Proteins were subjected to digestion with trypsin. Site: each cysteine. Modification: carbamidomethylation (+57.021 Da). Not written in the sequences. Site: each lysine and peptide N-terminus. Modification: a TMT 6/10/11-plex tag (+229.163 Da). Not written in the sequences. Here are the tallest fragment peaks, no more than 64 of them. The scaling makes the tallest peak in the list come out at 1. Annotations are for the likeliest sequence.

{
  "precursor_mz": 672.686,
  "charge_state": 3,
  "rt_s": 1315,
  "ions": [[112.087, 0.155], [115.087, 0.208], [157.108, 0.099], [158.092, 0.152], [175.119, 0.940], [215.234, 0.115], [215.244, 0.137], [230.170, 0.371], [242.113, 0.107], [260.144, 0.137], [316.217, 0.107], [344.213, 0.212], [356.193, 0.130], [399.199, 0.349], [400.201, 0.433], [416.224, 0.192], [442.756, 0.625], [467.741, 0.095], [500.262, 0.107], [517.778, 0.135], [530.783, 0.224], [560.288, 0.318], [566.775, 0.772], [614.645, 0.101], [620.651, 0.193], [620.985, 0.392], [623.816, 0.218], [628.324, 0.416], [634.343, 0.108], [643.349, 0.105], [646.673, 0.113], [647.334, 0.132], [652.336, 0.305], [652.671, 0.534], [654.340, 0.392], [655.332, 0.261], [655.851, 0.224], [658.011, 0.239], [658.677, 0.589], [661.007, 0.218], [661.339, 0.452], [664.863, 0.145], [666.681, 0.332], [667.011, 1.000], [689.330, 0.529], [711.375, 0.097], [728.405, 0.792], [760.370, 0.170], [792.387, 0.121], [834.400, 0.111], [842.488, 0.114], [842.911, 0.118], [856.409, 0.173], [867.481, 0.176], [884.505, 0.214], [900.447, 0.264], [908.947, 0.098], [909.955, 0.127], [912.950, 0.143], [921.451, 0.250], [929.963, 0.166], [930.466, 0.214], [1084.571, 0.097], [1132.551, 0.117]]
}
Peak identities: 112.087 [imm. R-NH3], 157.108 [y1-H2O], 158.092 [y1-NH3], 175.119 [y1], 230.170 [tag ion], 316.217 [a1], 344.213 [b1], 356.193 [y6-NH3(2+)], 442.756 [y7(2+)], 560.288 [b3], 566.775 [b8(2+)], 655.851 [y11-NH3(2+)], 661.339 [a4], 666.681 [p-H2O(3+)], 667.011 [p-NH3(3+)], 689.330 [b4], 711.375 [y6-NH3], 728.405 [y6], 760.370 [b5], 792.387 [b12-NH3(2+)], 856.409 [b13-NH3(2+)], 867.481 [y7-NH3], 884.505 [y7], 912.950 [b14-NH3(2+)], 1132.551 [b8]
Call: NSEEARTDRPSQQLR (very strong)
Theoretical neutral mass: 2015.0347 Da
Bonds covered: 7 of 14
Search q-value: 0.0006
Protein's organism: Escherichia coli
Order not shown by the fragments: S2-E3, R6-D8, P10-L14